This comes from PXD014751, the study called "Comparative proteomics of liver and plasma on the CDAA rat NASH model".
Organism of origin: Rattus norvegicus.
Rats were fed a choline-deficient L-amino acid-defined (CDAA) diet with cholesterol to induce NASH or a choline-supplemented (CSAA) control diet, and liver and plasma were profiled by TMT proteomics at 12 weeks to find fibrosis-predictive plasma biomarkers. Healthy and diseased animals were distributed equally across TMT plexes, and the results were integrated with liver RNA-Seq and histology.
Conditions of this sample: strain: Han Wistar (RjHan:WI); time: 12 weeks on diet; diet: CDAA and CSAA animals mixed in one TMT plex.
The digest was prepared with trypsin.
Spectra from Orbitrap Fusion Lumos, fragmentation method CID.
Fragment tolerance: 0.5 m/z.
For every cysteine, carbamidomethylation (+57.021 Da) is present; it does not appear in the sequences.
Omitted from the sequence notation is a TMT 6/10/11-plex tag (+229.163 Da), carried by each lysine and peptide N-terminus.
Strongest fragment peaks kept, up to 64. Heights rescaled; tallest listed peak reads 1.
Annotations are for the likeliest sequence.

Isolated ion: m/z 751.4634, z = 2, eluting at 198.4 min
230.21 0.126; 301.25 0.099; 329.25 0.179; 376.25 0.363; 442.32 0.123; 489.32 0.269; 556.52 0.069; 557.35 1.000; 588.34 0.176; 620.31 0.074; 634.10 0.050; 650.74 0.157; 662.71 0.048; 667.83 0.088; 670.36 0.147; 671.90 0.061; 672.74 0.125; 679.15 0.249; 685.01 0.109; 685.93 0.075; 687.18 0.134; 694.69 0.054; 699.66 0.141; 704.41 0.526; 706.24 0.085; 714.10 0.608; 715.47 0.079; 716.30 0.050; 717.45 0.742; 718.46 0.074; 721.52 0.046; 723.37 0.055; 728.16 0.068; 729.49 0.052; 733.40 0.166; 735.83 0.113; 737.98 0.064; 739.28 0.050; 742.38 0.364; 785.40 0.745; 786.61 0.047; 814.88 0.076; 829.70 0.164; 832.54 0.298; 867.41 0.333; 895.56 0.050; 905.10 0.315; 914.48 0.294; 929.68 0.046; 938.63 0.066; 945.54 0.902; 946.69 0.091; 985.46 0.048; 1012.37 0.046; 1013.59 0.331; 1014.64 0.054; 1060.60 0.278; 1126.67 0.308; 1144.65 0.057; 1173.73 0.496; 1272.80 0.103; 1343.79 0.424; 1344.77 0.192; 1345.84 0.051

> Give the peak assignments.
376.25 = y1 +K | 489.32 = y2 +I | 588.34 = y3 +V | 717.45 = y4 +E | 832.54 = y5 +D | 945.54 = y6 +L | 1060.60 = y7 +D | 1173.73 = y8 +L | 329.25 = b1 +V | 442.32 = b2 +L | 557.35 = b3 +D | 670.36 = b4 +L | 785.40 = b5 +D | 914.48 = b6 +E | 1013.59 = b7 +V | 1126.67 = b8 +I | 301.25 = a1 | 742.38 = prec-H2O^2 | 718.46 = y4 M+1 | 946.69 = y6 M+1 | 1014.64 = b7 M+1

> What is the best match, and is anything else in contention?
1) VLDLDEVIK	secure

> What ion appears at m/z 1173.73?
The ion at m/z 1173.73 is y8, corresponding to the last 8 residues (LDLDEVIK), charge 1+.